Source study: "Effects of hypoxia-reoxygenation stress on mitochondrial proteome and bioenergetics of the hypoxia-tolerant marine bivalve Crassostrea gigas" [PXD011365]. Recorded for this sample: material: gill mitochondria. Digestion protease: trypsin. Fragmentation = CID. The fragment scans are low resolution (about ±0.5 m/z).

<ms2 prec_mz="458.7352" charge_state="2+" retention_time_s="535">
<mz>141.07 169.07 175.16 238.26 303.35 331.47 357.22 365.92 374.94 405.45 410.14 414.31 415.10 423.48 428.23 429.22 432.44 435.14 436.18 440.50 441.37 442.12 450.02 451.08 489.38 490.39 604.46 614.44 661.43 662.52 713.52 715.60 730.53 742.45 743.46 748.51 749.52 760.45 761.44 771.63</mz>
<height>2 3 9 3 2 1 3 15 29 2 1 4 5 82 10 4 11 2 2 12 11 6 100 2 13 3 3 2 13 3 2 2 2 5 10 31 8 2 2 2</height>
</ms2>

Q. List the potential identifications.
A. APSGDWKR [0.99]

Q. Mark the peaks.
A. a_2 = 141.07; b_2 = 169.07; y_1 = 175.16; b_3-H2O = 238.26; y_2 = 303.35; y_6-H2O²⁺ = 365.92; y_6²⁺ = 374.94; y_7-H2O²⁺ = 414.31; y_7²⁺ = 423.48; b_5 = 428.23; b_5 M+1 = 429.22; prec-H2O²⁺ = 450.02; y_3 = 489.38; y_3 M+1 = 490.39; y_4 = 604.46; b_6 = 614.44; y_5 = 661.43; y_5 M+1 = 662.52; b_7 = 742.45; y_6 = 748.51; y_6 M+1 = 749.52

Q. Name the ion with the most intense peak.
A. That peak, m/z 450.02, is prec-H2O²⁺: the whole peptide after loss of water.